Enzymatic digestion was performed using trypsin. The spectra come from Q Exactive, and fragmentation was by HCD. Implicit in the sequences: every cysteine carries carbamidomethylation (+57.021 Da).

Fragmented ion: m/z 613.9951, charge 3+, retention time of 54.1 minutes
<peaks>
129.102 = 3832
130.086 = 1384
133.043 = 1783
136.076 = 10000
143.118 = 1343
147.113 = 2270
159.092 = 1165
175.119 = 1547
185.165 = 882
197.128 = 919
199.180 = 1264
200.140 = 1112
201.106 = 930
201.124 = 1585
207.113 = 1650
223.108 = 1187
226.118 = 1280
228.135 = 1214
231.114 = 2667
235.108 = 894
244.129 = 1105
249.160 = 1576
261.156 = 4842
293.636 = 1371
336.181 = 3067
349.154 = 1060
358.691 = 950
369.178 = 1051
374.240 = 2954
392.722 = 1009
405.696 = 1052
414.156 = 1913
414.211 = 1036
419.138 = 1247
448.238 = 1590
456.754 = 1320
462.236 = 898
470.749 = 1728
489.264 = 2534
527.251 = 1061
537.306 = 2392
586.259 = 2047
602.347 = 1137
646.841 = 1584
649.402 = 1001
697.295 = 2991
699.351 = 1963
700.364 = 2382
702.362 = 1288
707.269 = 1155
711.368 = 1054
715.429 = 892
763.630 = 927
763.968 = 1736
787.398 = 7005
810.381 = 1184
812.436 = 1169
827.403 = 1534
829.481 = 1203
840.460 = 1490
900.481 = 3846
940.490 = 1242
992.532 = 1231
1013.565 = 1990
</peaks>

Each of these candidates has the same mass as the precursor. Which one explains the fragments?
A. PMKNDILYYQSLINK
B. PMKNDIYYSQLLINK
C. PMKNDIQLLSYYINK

(C)
In terms of matched b and y ions, the counts are 7 for A, 6 for B and 15 for C.

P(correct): 0.99
Peak identities:
y1-H2O 129.10
y1-NH3 130.09
imm Y 136.08
y1 147.11
int IN-CO 200.14
a2 201.11
int LS 201.12
int IN 228.14
y2-NH3 244.13
y2 261.16
b5^2 293.64
y3 374.24
b7-NH3^2 405.70
b7^2 414.21
b8-NH3^2 462.24
b8^2 470.75
int LSYY 527.25
y4 537.31
b5 586.26
b6 699.35
y5 700.36
y6 787.40
b7-NH3 810.38
b7 827.40
y7 900.48
b8 940.49
y8 1013.57